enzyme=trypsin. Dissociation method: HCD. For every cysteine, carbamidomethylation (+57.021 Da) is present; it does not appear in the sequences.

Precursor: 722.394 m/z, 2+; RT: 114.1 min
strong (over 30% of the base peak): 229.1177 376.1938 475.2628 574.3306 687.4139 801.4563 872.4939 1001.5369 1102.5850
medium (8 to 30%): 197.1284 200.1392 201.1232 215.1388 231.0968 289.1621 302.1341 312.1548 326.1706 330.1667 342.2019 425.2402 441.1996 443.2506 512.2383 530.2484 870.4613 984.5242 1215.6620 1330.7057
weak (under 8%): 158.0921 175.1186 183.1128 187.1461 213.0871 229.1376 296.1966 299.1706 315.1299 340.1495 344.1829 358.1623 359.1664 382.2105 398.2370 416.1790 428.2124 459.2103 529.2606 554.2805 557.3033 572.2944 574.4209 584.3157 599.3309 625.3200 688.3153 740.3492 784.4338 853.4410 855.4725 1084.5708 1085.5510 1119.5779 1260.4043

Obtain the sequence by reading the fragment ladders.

The uncharged mass of the precursor at m/z 722.394 (2+) is 1442.773 Da.

Reading from the C-terminal end, the y series starts at water plus a proton (19.018):
y1 175.1186: +156.1008 = R
y? 289.1621: +114.0435 = possibly N, or G + G
y? 376.1938: +87.0317 = S
y? 475.2628: +99.0690 = V
y? 574.3306: +99.0678 = V
y? 687.4139: +113.0833 = L/I
y? 801.4563: +114.0424 = N
y? 872.4939: +71.0376 = A
y? 1001.5369: +129.0430 = E
y? 1102.5850: +101.0481 = T
y? 1215.6620: +113.0770 = L/I
y? 1330.7057: +115.0437 = D
Delta mass, final y ion to intact peptide (MH+): 113.08 = L/I

For the b series, read from the N-terminus and start from a proton (1.007):
b2 229.1177: +228.1104 = a gap, perhaps D + L/I, or E + V, or M + P
b3 342.2019: +113.0842 = L/I
b4 443.2506: +101.0487 = T
b5 572.2944: +129.0438 = E
b? 870.4613: +298.1669 = a stretch of undetermined residues

Combined: LDLTEANLVVS<114.0435>R. These steps give only the mass of each gap. Any L could be I.

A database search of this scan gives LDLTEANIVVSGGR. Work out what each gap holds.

GG accounts for the 114.0435 gap (calc. 114.043).
Total: 1442.773 Da calculated, 1442.773 Da from the precursor.

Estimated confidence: 99%
What each peak is: 872.4939 [y9], 574.3306 [y6], 1001.5369 [y10], 801.4563 [y8], 1102.5850 [y11], 376.1938 [y4], 475.2628 [y5], 229.1177 [b2], 687.4139 [y7], 201.1232 [a2], 1215.6620 [y12], 312.1548 [int. DLT-H2O], 443.2506 [b4], 342.2019 [b3], 231.0968 [int. TE], 289.1621 [y3], 425.2402 [b4-H2O], 330.1667 [int. DLT], 197.1284 [int. LT-H2O], 215.1388 [int. LT], 326.1706 [int. LTE-H2O], 1330.7057 [y13], 870.4613 [b8], 302.1341 [int. TEA], 740.3492 [b7-NH3], 625.3200 [b6-H2O], 784.4338 [y8-NH3], 187.1461 [int. LT-CO], 359.1664 [y4-NH3], 213.0871 [int. TE-H2O], 554.2805 [b5-H2O], 1084.5708 [y11-H2O], 175.1186 [y1], 344.1829 [int. LTE], 315.1299 [int. EAN], 398.2370 [int. ANIV], 599.3309 [y12-H2O²⁺], 416.1790 [int. TEAN], 557.3033 [y6-NH3], 855.4725 [y9-NH3], 572.2944 [b5], 1085.5510 [y11-NH3], 459.2103 [int. DLTE], 428.2124 [int. EANI], 158.0921 [y1-NH3], 299.1706 [int. ANI]